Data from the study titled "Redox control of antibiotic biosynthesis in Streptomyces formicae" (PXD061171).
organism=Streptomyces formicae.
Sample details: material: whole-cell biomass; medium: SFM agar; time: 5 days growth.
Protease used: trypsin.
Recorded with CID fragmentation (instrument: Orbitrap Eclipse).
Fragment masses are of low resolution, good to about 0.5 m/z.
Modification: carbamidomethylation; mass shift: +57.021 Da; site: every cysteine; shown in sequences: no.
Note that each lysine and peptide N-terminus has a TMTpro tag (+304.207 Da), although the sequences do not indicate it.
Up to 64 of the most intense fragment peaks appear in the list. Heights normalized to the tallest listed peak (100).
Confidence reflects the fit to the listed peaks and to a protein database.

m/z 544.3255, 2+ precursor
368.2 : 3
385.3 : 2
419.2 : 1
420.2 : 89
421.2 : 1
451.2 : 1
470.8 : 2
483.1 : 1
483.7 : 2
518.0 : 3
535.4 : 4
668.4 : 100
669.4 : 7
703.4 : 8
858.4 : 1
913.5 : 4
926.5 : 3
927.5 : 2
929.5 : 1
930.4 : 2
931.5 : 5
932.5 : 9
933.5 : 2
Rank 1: DPSVPLR (0.95)
Elemental formula: C42[13C]7H83N11[15N]2O14
Monoisotopic mass: 1086.6358 Da
Mass error: +0.6 ppm
Share of listed intensity explained: 85%
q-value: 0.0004
Order taken from the database: P2-V4, P5-L6
Peaks accounted for:
368.2 : 3 "y3-NH3"
385.3 : 2 "y3"
419.2 : 1 "?"
420.2 : 89 "b1"
421.2 : 1 "b1 isotope"
451.2 : 1 "?"
470.8 : 2 "?"
483.1 : 1 "?"
483.7 : 2 "?"
518.0 : 3 "?"
535.4 : 4 "prec-H2O^2+"
668.4 : 100 "y6"
669.4 : 7 "y6 isotope"
703.4 : 8 "b4"
858.4 : 1 "?"
913.5 : 4 "b6"
926.5 : 3 "?"
927.5 : 2 "?"
929.5 : 1 "?"
930.4 : 2 "?"
931.5 : 5 "?"
932.5 : 9 "?"
933.5 : 2 "?"